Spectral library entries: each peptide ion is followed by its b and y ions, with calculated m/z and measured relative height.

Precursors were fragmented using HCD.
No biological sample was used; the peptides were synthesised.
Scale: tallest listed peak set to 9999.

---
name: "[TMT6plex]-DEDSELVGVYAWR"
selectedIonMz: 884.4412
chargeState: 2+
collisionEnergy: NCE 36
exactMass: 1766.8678
mz: [1179.616,918.425,589.267,1074.515,805.341,1017.494,175.119,1173.584,1423.685,751.389,963.541,345.197,1294.643,850.457,1336.647,474.240,595.299,1407.684,1593.763,1092.584,676.299,361.198,432.235,694.367]
height: [9999,7699,7402,7402,6401,4799,4499,3999,3798,3200,3200,3100,3000,2199,1800,1400,1400,1400,1400,1300,1200,900,900,300]
label: ["y10","b6","b3","b8","b5","b7","y1","b9","y12","y6","y8","b1","y11","y7","b10","b2","y4","b11","b12","y9","b4","y2","y3","y5"]

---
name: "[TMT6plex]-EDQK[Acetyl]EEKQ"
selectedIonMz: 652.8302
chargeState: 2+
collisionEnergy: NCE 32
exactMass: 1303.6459
mz: [901.446,1030.489,275.171,772.404,474.240,579.796,147.076,602.298,1158.584,386.706,404.214,451.227]
height: [9999,9901,4899,4799,4099,3401,2900,2400,1999,1800,1400,1000]
label: ["b5","b6","y2","b4","b2","b7^2","y1","b3","b7","b4^2","y3","b5^2"]

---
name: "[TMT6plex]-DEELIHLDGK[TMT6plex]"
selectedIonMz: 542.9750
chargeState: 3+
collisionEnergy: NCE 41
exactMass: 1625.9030
mz: [603.282,716.366,433.297,548.324,661.408,829.450,474.240,345.197,399.737,376.276,798.467,483.758,597.814]
height: [9999,8500,7001,6098,3899,3200,2099,1100,1100,800,700,400,100]
label: ["b3","b4","y2","y3","y4","b5","b2","b1","y5^2","y1","y5","b6^2","b8^2"]

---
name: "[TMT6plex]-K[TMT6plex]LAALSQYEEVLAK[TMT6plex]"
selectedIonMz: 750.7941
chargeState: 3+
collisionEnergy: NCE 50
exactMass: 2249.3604
mz: [386.278,421.797,447.313,376.276,587.428,350.760,771.549,478.339,294.218,560.397,842.586,521.855,700.512,585.884,955.670,659.465,1042.703,788.508,1170.761,667.416,917.551,731.937]
height: [9999,7997,5600,4699,4299,4099,3401,3300,3000,3000,2800,2300,2300,1400,1100,1000,700,400,300,200,200,100]
label: ["b3^2","b4^2","y2","y1","b1","b2^2","b3","b5^2","b1^2","y3","b4","b6^2","b2","b7^2","b5","y4","b6","y5","b7","b8^2","y6","b9^2"]

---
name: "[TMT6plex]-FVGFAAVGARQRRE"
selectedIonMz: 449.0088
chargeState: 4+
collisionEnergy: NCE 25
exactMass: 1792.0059
mz: [521.797,533.328,557.315,680.397,371.879,436.744,486.278,348.200]
height: [9999,9999,7499,7499,5000,5000,5000,2500]
label: ["y9^2","b3","y10^2","b4","y10^3","y7^2","y8^2","y9^3"]

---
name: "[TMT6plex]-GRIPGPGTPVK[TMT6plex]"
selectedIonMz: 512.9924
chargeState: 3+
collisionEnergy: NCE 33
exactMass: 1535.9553
mz: [572.397,286.702,376.276,483.290,475.344,222.150,355.729,432.766,581.351,491.300,278.692,337.226,414.263,673.445,730.466,827.519,965.573,404.256,443.293,531.817,981.593,556.377,327.218,547.842,710.451]
height: [9999,5200,3701,3401,1999,1800,1800,1200,1200,1100,800,700,700,700,700,700,700,600,600,500,500,300,200,200,200]
label: ["y3","y3^2","y1","b8^2","y2","b2^2","b5^2","b7^2","b10^2","y8^2","b3^2","y4^2","y6^2","y4","y5","y6","b8","b6^2","b2","b9^2","y8","b3","b4^2","y9^2","b5"]

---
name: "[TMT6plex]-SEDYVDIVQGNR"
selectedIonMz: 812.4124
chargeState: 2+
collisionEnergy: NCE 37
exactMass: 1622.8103
mz: [938.430,686.394,561.272,1063.553,724.335,175.119,1051.515,317.202,446.245,801.421,823.404,1150.583,1178.580,346.183,573.310,1449.706,474.242,900.490,1307.623,1278.641,289.162,1335.663]
height: [9999,7299,6498,3899,2900,2199,2099,1200,1200,1200,1200,1100,1000,900,900,900,700,600,600,300,200,100]
label: ["b6","y6","b3","y9","b4","y1","b7","b1","b2","y7","b5","b8","y10","y3","y5","b11","y4","y8","y11","b9","y2","b10"]